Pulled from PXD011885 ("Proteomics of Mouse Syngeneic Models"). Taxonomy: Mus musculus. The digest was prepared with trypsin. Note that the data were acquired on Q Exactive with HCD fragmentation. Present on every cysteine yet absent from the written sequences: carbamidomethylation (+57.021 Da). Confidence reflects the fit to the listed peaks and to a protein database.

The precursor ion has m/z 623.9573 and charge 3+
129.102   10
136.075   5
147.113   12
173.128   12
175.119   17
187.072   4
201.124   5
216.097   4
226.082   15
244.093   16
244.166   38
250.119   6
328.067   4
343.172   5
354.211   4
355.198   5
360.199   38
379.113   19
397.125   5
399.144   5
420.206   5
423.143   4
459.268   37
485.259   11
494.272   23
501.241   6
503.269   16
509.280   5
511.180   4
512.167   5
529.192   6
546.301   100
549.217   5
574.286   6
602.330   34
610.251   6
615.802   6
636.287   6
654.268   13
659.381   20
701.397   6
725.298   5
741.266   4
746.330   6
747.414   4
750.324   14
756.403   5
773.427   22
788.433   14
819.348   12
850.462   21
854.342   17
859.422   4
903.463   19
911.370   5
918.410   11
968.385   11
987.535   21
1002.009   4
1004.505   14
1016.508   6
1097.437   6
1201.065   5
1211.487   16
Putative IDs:
1. LNHECAEGGENLSVGQR, 0.99
Mods: only the fixed ones
Precursor mass error: +3.5 ppm
Explained intensity: 48%
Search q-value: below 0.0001
Source protein: Multidrug resistance-associated protein 1 (Abcc1, O35379)
Assigned peaks: [(175.119, "y1 +R"), (360.199, "y3 +GQ"), (459.268, "y4 +V"), (546.301, "y5 +S"), (659.381, "y6 +L"), (773.427, "y7 +N"), (1016.508, "y10 +GGE"), (654.268, "b5"), (725.298, "b6 +A"), (854.342, "b7 +E"), (911.370, "b8 +G"), (968.385, "b9 +G"), (1097.437, "b10 +E"), (549.217, "b10(2+)"), (1211.487, "b11 +N"), (343.172, "y3-NH3"), (756.403, "y7-NH3"), (173.128, "int(LS-CO)"), (187.072, "int(EG)"), (201.124, "int(LS)"), (216.097, "int(EN-CO)"), (226.082, "int(EN-H2O)"), (244.093, "int(EN)")]